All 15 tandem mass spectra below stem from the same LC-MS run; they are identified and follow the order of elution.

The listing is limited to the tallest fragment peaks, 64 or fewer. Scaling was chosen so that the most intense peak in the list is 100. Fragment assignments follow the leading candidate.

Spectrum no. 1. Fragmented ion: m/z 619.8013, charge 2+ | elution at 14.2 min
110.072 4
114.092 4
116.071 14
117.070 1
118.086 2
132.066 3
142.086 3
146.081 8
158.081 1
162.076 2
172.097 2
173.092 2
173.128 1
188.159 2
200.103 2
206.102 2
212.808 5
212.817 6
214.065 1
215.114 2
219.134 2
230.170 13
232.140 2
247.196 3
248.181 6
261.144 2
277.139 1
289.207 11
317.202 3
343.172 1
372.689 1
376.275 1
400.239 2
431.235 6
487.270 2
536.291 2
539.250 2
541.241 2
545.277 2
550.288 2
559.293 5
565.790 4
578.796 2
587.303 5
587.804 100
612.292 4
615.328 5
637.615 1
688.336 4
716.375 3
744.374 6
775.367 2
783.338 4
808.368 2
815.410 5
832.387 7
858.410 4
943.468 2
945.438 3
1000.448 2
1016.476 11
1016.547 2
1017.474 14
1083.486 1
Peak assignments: 215.114: y2-NH3, 230.170: whole tag, 232.140: y2, 289.207: a1, 317.202: b1, 343.172: y3-NH3, 400.239: b2-CH4SO, 431.235: y4, 487.270: b3-CH4SO, 587.804: p-CH4SO²⁺, 615.328: b4-CH4SO, 688.336: y6, 744.374: b5-CH4SO, 775.367: y7, 808.368: b5, 815.410: b6-CH4SO, 858.410: y8-CH4SO, 943.468: b7-CH4SO
Interpretation: [TMT6plex]-SM[Oxidation]SQEAQRG
Estimated probability: 90%
Backbone bonds with an ion: 5 of 8
Protein match: Telethonin (TCAP, F6ZRJ3)

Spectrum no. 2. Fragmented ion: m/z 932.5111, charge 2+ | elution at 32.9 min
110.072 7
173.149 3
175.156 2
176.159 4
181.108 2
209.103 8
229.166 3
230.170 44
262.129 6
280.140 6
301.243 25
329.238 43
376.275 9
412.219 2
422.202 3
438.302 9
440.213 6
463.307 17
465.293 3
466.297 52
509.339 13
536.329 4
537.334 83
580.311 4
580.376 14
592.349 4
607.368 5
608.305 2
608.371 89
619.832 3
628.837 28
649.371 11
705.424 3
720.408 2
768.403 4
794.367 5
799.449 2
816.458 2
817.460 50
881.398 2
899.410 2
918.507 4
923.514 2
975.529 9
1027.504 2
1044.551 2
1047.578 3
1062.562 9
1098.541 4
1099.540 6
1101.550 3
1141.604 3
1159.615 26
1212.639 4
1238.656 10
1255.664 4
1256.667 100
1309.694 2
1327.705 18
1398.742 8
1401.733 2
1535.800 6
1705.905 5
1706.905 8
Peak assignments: 110.072: immonium H, 181.108: internal HA-CO, 209.103: internal HA, 230.170: whole tag, 280.140: internal HAA, 301.243: a1, 329.238: b1, 376.275: y1, 438.302: a2, 440.213: internal PPSGT, 463.307: y2, 466.297: b2, 509.339: a3, 537.334: b3, 580.311: y10²⁺, 580.376: a4, 592.349: y3, 608.371: b4, 619.832: y11-H2O²⁺, 628.837: y11²⁺, 649.371: y4, 705.424: b5, 720.408: y5, 768.403: y14²⁺, 799.449: y6-H2O, 817.460: y6, 918.507: y7, 923.514: p-H2O²⁺, 975.529: y8, 1044.551: y9-H2O, 1047.578: b9, 1062.562: y9, 1141.604: y10-H2O, 1159.615: y10, 1238.656: y11-H2O, 1256.667: y11, 1309.694: y12-H2O, 1327.705: y12, 1398.742: y13, 1401.733: b13, 1535.800: y14
Interpretation: [TMT6plex]-VHAAPPSGTPAGESK[TMT6plex]
Estimated probability: 99%
Backbone bonds with an ion: 14 of 14
Protein match: 14 kDa phosphohistidine phosphatase (MAMDC4, F6S9L8)

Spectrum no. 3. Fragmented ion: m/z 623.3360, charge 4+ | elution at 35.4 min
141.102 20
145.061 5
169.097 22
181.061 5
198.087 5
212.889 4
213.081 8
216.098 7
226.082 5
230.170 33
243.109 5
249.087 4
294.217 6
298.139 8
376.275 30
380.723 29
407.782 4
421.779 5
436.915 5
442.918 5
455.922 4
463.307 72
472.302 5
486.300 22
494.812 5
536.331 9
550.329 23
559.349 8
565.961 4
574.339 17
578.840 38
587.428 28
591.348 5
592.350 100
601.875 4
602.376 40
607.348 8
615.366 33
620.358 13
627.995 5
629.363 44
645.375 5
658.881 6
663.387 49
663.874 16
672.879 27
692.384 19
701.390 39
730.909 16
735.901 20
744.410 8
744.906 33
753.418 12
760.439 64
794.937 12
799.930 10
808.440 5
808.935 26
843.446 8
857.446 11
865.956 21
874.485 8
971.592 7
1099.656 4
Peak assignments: 141.102: internal PA-CO, 145.061: internal SG, 169.097: internal PA, 198.087: internal SQ-H2O, 216.098: internal SQ, 230.170: whole tag, 243.109: internal QN, 294.217: b1²⁺, 298.139: internal PAE, 376.275: y1, 380.723: y5²⁺, 421.779: b4²⁺, 463.307: y2, 486.300: b5²⁺, 550.329: b6²⁺, 574.339: y3-H2O, 578.840: b7²⁺, 587.428: b1, 592.350: y3, 620.358: b8-H2O²⁺, 629.363: b8²⁺, 645.375: y4-H2O, 663.387: y4, 663.874: b9-H2O²⁺, 672.879: b9²⁺, 692.384: b10-H2O²⁺, 701.390: b10²⁺, 735.901: b11-H2O²⁺, 744.906: b11²⁺, 760.439: y5, 799.930: b12-H2O²⁺, 808.935: b12²⁺, 865.956: b13²⁺, 874.485: y6, 971.592: b5, 1099.656: b6
Interpretation: [TMT6plex]-K[TMT6plex]PSAEQGTSGSQNPAESK[TMT6plex]
Estimated probability: 99%
Backbone bonds with an ion: 15 of 17
Protein match: Myosin light chain kinase 2, skeletal/cardiac muscle (MYLK2, A0A3Q2HGJ6)

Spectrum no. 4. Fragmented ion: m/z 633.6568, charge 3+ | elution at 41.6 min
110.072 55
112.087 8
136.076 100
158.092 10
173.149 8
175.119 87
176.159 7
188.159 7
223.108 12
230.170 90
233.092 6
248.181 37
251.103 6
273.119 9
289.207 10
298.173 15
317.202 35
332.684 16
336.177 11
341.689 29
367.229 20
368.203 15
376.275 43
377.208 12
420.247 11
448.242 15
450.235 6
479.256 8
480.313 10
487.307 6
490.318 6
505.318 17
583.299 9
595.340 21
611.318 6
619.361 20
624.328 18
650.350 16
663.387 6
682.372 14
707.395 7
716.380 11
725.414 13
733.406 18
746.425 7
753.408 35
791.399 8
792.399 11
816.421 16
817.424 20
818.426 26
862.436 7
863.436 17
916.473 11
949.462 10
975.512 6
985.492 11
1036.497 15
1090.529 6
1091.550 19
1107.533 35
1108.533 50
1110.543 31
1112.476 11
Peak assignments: 110.072: immonium H, 136.076: immonium Y, 230.170: whole tag, 298.173: b3²⁺, 332.684: b4-H2O²⁺, 341.689: b4²⁺, 367.229: b1, 368.203: b5-H2O²⁺, 376.275: y1, 377.208: b5²⁺, 480.313: b2, 487.307: y2-H2O, 505.318: y2, 595.340: b3, 619.361: y3, 682.372: b4, 716.380: y4-NH3, 725.414: a5, 733.406: y4, 753.408: b5, 916.473: b6, 985.492: b7-H2O
Interpretation: [TMT6plex]-HIDSAYSYNNEK[TMT6plex]
Estimated probability: 99%
Backbone bonds with an ion: 10 of 11
Protein match: Aldo-keto reductase family 1 member C23-like protein (PGFS, Q6W8P9)

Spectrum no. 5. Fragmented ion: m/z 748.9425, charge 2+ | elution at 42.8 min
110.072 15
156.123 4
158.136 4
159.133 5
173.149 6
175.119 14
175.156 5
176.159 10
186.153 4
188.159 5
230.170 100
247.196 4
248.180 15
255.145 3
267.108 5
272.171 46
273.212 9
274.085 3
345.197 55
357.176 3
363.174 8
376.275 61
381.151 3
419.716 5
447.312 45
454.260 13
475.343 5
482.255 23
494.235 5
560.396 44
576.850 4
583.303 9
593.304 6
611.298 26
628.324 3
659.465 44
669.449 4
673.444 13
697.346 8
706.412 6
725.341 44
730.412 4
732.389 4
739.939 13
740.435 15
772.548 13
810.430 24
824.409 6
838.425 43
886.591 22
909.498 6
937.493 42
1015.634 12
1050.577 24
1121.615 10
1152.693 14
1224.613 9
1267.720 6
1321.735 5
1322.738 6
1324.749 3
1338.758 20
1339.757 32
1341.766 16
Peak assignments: 110.072: immonium H, 230.170: whole tag, 267.108: internal HE, 345.197: b1, 357.176: internal ENI, 363.174: b4²⁺, 376.275: y1, 381.151: internal HEN, 419.716: b5²⁺, 447.312: y2, 454.260: a2, 482.255: b2, 494.235: internal HENI, 560.396: y3, 576.850: y8²⁺, 583.303: a3, 611.298: b3, 659.465: y4, 697.346: a4, 725.341: b4, 739.939: p-H2O²⁺, 740.435: p-NH3²⁺, 772.548: y5, 810.430: a5, 838.425: b5, 886.591: y6, 909.498: a6, 937.493: b6, 1015.634: y7, 1050.577: b7, 1121.615: b8, 1152.693: y8
Interpretation: [TMT6plex]-DHENIVIAK[TMT6plex]
Estimated probability: 99%
Backbone bonds with an ion: 8 of 8
Protein match: Protein disulfide-isomerase (P4HB, A0A9L0RNA6)

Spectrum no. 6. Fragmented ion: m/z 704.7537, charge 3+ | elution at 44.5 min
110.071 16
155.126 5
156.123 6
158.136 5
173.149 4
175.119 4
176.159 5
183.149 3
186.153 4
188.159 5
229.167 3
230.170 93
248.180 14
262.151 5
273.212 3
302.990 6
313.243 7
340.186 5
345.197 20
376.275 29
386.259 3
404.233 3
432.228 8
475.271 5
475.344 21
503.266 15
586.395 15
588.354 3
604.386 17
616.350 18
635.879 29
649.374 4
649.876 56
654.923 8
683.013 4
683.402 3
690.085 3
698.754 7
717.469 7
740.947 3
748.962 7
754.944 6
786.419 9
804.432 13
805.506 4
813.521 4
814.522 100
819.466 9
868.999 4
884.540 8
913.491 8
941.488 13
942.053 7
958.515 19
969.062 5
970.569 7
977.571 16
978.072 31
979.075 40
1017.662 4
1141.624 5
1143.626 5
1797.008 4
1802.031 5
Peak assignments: 110.071: immonium H, 230.170: whole tag, 340.186: internal PIE, 345.197: b1, 376.275: y1, 404.233: a2, 432.228: b2, 475.271: a3, 475.344: y2, 503.266: b3, 586.395: y6²⁺, 588.354: a4, 604.386: y3, 616.350: b4, 649.876: b8²⁺, 654.923: y7²⁺, 683.402: internal STHK[TMT6plex], 698.754: p-H2O³⁺, 717.469: y4, 748.962: y9²⁺, 754.944: b10²⁺, 786.419: b6-H2O, 804.432: b6, 805.506: y10²⁺, 814.522: y5, 819.466: b11²⁺, 868.999: b12²⁺, 884.540: y12²⁺, 913.491: a7, 941.488: b7
Interpretation: [TMT6plex]-DSALSTHK[TMT6plex]PIEVK[TMT6plex]
Estimated probability: 99%
Backbone bonds with an ion: 11 of 12
Protein match: LIM domain binding 3 (LDB3, A0A5F5Q0G6)

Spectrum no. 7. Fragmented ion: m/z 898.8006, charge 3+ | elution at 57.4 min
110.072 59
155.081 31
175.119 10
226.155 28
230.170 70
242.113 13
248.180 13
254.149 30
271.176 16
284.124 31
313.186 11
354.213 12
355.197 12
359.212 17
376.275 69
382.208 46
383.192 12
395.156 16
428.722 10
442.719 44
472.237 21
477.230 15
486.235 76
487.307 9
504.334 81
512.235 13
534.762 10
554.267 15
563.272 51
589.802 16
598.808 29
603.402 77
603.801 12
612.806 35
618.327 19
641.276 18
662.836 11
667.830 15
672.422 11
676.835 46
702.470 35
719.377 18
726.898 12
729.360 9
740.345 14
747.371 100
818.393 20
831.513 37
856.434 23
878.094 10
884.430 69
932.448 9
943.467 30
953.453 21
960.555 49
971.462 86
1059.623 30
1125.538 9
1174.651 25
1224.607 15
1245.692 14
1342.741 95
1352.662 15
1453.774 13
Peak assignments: 110.072: immonium H, 155.081: internal PG, 230.170: whole tag, 242.113: internal SPG, 254.149: internal PGV, 284.124: internal PAD, 359.212: b1, 376.275: y1, 382.208: internal PGVQ, 383.192: internal PADV, 442.719: b6²⁺, 477.230: b7-H2O²⁺, 486.235: b7²⁺, 487.307: y2-NH3, 504.334: y2, 512.235: internal PADVE, 534.762: b8²⁺, 554.267: b9-H2O²⁺, 563.272: b9²⁺, 603.402: y3, 603.801: b10-H2O²⁺, 612.806: b10²⁺, 618.327: b4, 641.276: internal PADVEE, 667.830: b11-H2O²⁺, 676.835: b11²⁺, 702.470: y4, 719.377: a5, 726.898: y11-H2O²⁺, 729.360: b5-H2O, 747.371: b5, 818.393: b14²⁺, 831.513: y5, 856.434: a6, 884.430: b6, 932.448: b16²⁺, 943.467: a7, 953.453: b7-H2O, 960.555: y6, 971.462: b7, 1059.623: y7, 1125.538: b9, 1174.651: y8, 1224.607: b10, 1245.692: y9, 1342.741: y10, 1352.662: b11, 1453.774: y11-NH3
Interpretation: [TMT6plex]-ETGTEHSPGVQPADVEEVVQK[TMT6plex]
Estimated probability: 99%
Backbone bonds with an ion: 18 of 20
Protein match: Mth938 domain-containing protein (AAMDC, A0A9L0TDY1)

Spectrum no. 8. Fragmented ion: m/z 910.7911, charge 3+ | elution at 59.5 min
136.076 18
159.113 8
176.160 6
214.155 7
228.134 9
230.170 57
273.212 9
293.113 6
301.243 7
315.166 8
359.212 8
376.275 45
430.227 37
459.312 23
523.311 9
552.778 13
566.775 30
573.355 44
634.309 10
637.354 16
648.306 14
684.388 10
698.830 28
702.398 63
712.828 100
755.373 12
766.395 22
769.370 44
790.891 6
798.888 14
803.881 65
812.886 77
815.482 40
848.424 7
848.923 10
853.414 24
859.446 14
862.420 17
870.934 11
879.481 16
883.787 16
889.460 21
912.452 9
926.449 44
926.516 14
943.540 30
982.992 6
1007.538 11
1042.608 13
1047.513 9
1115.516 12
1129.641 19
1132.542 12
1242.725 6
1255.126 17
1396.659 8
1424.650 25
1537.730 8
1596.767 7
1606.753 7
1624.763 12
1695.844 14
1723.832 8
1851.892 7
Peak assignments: 136.076: immonium Y, 228.134: internal VQ, 230.170: whole tag, 293.113: internal EY, 315.166: internal SVQ, 359.212: b1, 376.275: y1, 430.227: b6²⁺, 459.312: y2-CH4SO, 523.311: y2, 566.775: b9²⁺, 573.355: y3-CH4SO, 637.354: y3, 648.306: b10²⁺, 702.398: y4-CH4SO, 712.828: b11²⁺, 766.395: y4, 769.370: b12²⁺, 803.881: b13-H2O²⁺, 812.886: b13²⁺, 815.482: y5-CH4SO, 853.414: b14-H2O²⁺, 859.446: b6, 862.420: b14²⁺, 879.481: y5, 889.460: p-CH4SO³⁺, 926.449: b15²⁺, 943.540: y6-CH4SO, 982.992: b16²⁺, 1007.538: y6, 1042.608: y7-CH4SO, 1047.513: b17²⁺, 1115.516: b9-NH3, 1129.641: y8-CH4SO, 1132.542: b9, 1242.725: y9-CH4SO, 1396.659: a11, 1424.650: b11, 1537.730: b12, 1596.767: a13, 1606.753: b13-H2O, 1624.763: b13, 1695.844: a14, 1723.832: b14, 1851.892: b15
Interpretation: [TMT6plex]-EAARSDSGEYELSVQIENM[Oxidation]K[TMT6plex]
Estimated probability: 99%
Backbone bonds with an ion: 13 of 19
Protein match: Myosin-binding protein C, fast-type (MYBPC2, A0A3Q2KR66)

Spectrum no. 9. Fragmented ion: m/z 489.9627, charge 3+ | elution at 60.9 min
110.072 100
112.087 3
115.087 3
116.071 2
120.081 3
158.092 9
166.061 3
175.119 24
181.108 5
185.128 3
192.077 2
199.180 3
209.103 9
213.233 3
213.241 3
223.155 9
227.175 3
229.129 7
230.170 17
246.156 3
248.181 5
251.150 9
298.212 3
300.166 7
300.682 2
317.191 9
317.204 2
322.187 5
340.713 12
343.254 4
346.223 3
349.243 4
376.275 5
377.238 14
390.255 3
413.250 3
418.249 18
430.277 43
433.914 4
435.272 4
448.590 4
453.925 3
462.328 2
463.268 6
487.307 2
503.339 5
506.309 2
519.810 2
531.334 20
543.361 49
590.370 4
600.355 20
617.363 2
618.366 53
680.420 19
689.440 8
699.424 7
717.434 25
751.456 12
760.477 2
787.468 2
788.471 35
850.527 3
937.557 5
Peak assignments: 110.072: immonium H, 112.087: immonium R-NH3, 158.092: y1-NH3, 175.119: y1, 181.108: internal AH-CO, 185.128: internal LA, 199.180: internal LL-CO, 209.103: internal AH, 223.155: internal HL-CO, 227.175: internal LL, 229.129: y2-NH3, 230.170: whole tag, 246.156: y2, 251.150: internal HL, 298.212: internal LLA, 300.166: y3-NH3, 317.191: y3, 317.204: b1, 322.187: internal AHL, 340.713: y6²⁺, 390.255: a2, 413.250: y4-NH3, 418.249: b2, 430.277: y4, 435.272: internal AHLL, 463.268: b7²⁺, 503.339: a3, 519.810: b8²⁺, 531.334: b3, 543.361: y5, 590.370: a4, 600.355: b4-H2O, 618.366: b4, 680.420: y6, 689.440: a5, 699.424: b5-H2O, 717.434: b5, 751.456: y7, 760.477: a6, 788.471: b6, 850.527: y8, 937.557: y9
Interpretation: [TMT6plex]-STISVAHLLAAR
Estimated probability: 99%
Backbone bonds with an ion: 11 of 11
Protein match: Family with sequence similarity 98 member A (FAM98A, F6Z4V6)

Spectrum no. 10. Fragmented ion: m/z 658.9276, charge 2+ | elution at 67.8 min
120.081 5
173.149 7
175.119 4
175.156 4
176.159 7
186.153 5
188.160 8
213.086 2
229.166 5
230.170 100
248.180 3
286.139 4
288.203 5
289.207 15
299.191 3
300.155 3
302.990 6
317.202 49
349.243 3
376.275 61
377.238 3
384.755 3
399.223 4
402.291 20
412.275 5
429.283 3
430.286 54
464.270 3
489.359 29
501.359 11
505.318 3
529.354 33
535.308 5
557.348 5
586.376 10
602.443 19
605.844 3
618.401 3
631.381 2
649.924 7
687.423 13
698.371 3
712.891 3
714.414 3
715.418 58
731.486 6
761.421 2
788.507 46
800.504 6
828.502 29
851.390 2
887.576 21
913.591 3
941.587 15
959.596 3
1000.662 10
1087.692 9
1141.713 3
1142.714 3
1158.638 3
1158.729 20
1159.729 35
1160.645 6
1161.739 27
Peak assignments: 230.170: whole tag, 286.139: internal VGE, 289.207: a1, 300.155: internal GEI, 317.202: b1, 376.275: y1, 399.223: internal LVGE, 402.291: a2, 412.275: b2-H2O, 430.286: b2, 489.359: y2, 501.359: a3, 529.354: b3, 586.376: b4, 602.443: y3, 649.924: p-H2O²⁺, 687.423: a5, 715.418: b5, 731.486: y4, 788.507: y5, 800.504: a6, 828.502: b6, 887.576: y6, 913.591: a7, 941.587: b7, 1000.662: y7
Interpretation: [TMT6plex]-SLVGEIIK[TMT6plex]
Estimated probability: 99%
Backbone bonds with an ion: 7 of 7

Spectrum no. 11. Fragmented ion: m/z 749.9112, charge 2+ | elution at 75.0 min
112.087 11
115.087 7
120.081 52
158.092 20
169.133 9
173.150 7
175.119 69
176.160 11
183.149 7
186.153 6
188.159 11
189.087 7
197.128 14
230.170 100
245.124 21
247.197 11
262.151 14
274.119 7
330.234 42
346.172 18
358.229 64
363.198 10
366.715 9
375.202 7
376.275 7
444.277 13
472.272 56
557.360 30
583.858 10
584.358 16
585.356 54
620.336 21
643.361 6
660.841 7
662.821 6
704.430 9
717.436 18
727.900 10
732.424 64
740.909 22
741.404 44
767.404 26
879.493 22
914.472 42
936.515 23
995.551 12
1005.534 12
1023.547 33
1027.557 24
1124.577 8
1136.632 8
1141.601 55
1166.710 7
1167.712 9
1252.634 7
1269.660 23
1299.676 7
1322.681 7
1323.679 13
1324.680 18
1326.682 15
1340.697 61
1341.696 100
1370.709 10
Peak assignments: 112.087: immonium R-NH3, 120.081: immonium F, 158.092: y1-NH3, 175.119: y1, 189.087: internal TS, 230.170: whole tag, 245.124: y2-NH3, 262.151: y2, 330.234: a1, 346.172: y3-NH3, 358.229: b1, 363.198: y3, 375.202: y7-H2O²⁺, 444.277: a2, 472.272: b2, 557.360: a3, 585.356: b3, 620.336: y6, 704.430: a4, 732.424: b4, 740.909: p-H2O²⁺, 741.404: p-NH3²⁺, 767.404: y7, 879.493: b5, 914.472: y8, 936.515: b6, 995.551: a7, 1005.534: b7-H2O, 1023.547: b7, 1027.557: y9, 1124.577: y10-NH3, 1136.632: b8, 1141.601: y10
Interpretation: [TMT6plex]-QNLFFGSLTSR
Estimated probability: 99%
Backbone bonds with an ion: 10 of 10
Protein match: Mitochondrial import inner membrane translocase subunit TIM50 (TIMM50, A0A9L0SUN6)

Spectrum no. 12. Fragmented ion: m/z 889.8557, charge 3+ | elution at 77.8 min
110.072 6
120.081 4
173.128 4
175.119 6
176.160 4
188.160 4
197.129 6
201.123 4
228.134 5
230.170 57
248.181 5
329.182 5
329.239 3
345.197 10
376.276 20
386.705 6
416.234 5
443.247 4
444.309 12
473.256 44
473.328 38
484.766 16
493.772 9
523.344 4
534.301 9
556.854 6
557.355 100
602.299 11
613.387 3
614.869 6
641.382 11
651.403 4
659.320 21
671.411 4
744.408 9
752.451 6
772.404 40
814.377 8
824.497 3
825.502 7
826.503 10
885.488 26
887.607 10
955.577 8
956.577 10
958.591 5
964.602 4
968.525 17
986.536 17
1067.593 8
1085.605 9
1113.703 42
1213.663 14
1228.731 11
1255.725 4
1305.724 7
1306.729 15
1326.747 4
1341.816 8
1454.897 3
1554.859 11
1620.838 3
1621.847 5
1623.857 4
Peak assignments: 173.128: internal TV-CO, 201.123: internal TV, 228.134: internal VQ, 230.170: whole tag, 329.182: internal TVQ, 345.197: b1, 376.276: y1, 416.234: b2, 444.309: y4²⁺, 473.256: b3, 473.328: y2, 557.355: y6²⁺, 602.299: b4, 614.869: y7²⁺, 641.382: internal PEGK[TMT6plex], 659.320: b5, 671.411: y8²⁺, 744.408: a6, 772.404: b6, 885.488: b7, 887.607: y4, 968.525: b8-H2O, 986.536: b8, 1067.593: b9-H2O, 1085.605: b9, 1113.703: y6, 1213.663: b10, 1228.731: y7, 1326.747: b11, 1341.816: y8, 1454.897: y9, 1554.859: b13
Interpretation: [TMT6plex]-DAGEGLLTVQILDPEGK[TMT6plex]PK[TMT6plex]
Estimated probability: 99%
Backbone bonds with an ion: 16 of 18
Protein match: Filamin C (FLNC, A0A3Q2HZB0)
Probably mixed in: [TMT6plex]-GADPEDVITGAFK[TMT6plex] [z=2] - 523.344: y2, 651.403: y4, 752.451: y5, 814.377: b6, 964.602: y7, 1305.724: y10

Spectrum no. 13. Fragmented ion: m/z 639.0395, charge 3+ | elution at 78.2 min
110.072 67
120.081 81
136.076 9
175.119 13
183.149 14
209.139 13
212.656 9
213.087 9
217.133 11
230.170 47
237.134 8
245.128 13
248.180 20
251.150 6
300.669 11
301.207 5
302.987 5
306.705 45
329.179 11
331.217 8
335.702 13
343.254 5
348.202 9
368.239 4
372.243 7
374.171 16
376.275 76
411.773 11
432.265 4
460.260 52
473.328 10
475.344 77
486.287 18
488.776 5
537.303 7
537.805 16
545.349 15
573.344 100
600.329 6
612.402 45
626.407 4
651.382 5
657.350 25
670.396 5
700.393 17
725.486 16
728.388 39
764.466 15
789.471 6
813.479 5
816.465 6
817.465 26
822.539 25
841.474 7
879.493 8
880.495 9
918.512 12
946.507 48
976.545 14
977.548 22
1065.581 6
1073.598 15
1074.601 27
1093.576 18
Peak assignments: 110.072: immonium H, 120.081: immonium F, 209.139: internal HV-CO, 217.133: internal PF-CO, 230.170: whole tag, 237.134: internal HV, 245.128: internal PF, 251.150: internal LH, 306.705: y3²⁺, 331.217: b1, 348.202: internal PLH, 374.171: internal PFE, 376.275: y1, 411.773: y5²⁺, 432.265: a2, 460.260: b2, 475.344: y2, 545.349: a3, 573.344: b3, 612.402: y3, 670.396: b4, 725.486: y4, 789.471: a5, 817.465: b5, 822.539: y5, 918.512: a6, 946.507: b6, 1065.581: a7, 1093.576: b7
Interpretation: [TMT6plex]-TEIPFEFPLHVK[TMT6plex]
Estimated probability: 99%
Backbone bonds with an ion: 11 of 11
Protein match: Vacuolar protein sorting-associated protein 26C (VPS26C, F7CJJ6)
Probably mixed in: [TMT6plex]-AANNGALPPDLSYIIR [z=3] - 175.119: y1, 372.243: b2, 486.287: b3, 600.329: b4, 651.382: y5, 657.350: b5, 728.388: b6, 764.466: y6, 841.474: b7, 879.493: y7, 976.545: y8, 1073.598: y9

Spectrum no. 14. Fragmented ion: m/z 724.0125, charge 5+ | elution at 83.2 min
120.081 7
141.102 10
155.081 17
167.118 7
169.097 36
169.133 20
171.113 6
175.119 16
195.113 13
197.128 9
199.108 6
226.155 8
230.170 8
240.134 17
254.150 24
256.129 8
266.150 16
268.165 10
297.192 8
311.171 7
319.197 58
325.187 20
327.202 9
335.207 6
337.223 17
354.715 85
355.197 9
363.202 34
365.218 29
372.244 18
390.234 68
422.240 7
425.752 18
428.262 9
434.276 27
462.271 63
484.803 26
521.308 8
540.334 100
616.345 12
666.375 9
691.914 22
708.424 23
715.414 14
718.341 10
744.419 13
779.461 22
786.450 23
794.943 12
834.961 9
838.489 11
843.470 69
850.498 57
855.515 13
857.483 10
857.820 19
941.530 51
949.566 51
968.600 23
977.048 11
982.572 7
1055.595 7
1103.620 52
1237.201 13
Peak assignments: 120.081: immonium F, 141.102: internal AP-CO, 155.081: internal PG, 167.118: internal PP-CO, 169.097: internal AP, 169.133: internal VP-CO, 171.113: internal AV, 175.119: y1, 195.113: internal PP, 197.128: internal VP, 199.108: internal PT, 230.170: whole tag, 240.134: internal APA, 254.150: internal VPG, 256.129: internal PTG, 266.150: internal PAP, 268.165: internal AVP, 311.171: internal APAA, 325.187: internal AVPG, 355.197: internal VPTG, 363.202: internal PPPA, 365.218: internal AVPP, 372.244: b2, 422.240: internal PAVPG, 428.262: y7²⁺, 462.271: internal PPPAV, 484.803: y8²⁺, 521.308: internal PAVPGV, 540.334: b4, 666.375: y11²⁺, 708.424: b6, 744.419: y13²⁺, 779.461: b7, 794.943: y14²⁺, 834.961: y15-NH3²⁺, 838.489: y7-NH3, 843.470: y15²⁺, 850.498: b8, 855.515: y7, 857.483: y25³⁺, 857.820: y25³⁺ 13C, 941.530: y17²⁺, 949.566: b9, 968.600: y8, 977.048: y18²⁺, 1103.620: y21²⁺, 1237.201: y24²⁺
Interpretation: [TMT6plex]-AAPAPAAAVPPPAVPGVAPVPTGVFTDIPISNIRR
Estimated probability: 99%
Backbone bonds with an ion: 18 of 34

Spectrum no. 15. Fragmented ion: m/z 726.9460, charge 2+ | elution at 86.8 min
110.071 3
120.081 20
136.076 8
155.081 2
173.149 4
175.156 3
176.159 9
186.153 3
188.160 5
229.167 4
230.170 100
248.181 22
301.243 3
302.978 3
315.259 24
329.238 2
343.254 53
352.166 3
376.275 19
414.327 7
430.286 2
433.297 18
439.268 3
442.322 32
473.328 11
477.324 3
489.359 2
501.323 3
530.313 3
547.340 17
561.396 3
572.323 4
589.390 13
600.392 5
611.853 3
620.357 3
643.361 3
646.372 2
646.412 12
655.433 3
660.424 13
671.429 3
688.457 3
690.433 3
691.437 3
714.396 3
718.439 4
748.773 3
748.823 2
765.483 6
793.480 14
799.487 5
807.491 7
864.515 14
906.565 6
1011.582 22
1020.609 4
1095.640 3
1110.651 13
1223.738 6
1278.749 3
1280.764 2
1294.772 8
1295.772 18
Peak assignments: 120.081: immonium F, 230.170: whole tag, 315.259: a1, 343.254: b1, 352.166: internal FGF, 376.275: y1, 414.327: a2, 433.297: y2, 442.322: b2, 530.313: y3-NH3, 547.340: y3, 561.396: a3, 589.390: b3, 646.412: b4, 660.424: y4, 718.439: p-NH3²⁺, 765.483: a5, 793.480: b5, 807.491: y5, 864.515: y6, 906.565: b6, 1011.582: y7, 1020.609: b7, 1110.651: y8
Interpretation: [TMT6plex]-LVFGFLNGK[TMT6plex]
Estimated probability: 99%
Backbone bonds with an ion: 8 of 8

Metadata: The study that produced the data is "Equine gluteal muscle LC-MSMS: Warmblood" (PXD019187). Sample source (organism): Equus caballus. The study asks which molecular changes drive myofibrillar myopathy (MFM) in Warmblood horses. Gluteus medius biopsies from 5 MFM and 4 control Warmblood horses were profiled by TMT10 quantitative proteomics alongside a separate mRNA-seq dataset. Snap-frozen gluteal muscle in RIPA buffer; FASP trypsin digest; C18 desalting; TMT10 labelling, pooled; OFFGEL fractionation into 12 fractions; EASY-nLC 1200 C18 nano-LC; Q Exactive HF-X, top 20 HCD. Conditions of this sample: strain: Warmblood; material: gluteus medius muscle; mixed groups: myofibrillar myopathy and control horses in one TMT10 set; extract: RIPA buffer protein extract, tryptic peptides. The digesting enzyme was trypsin.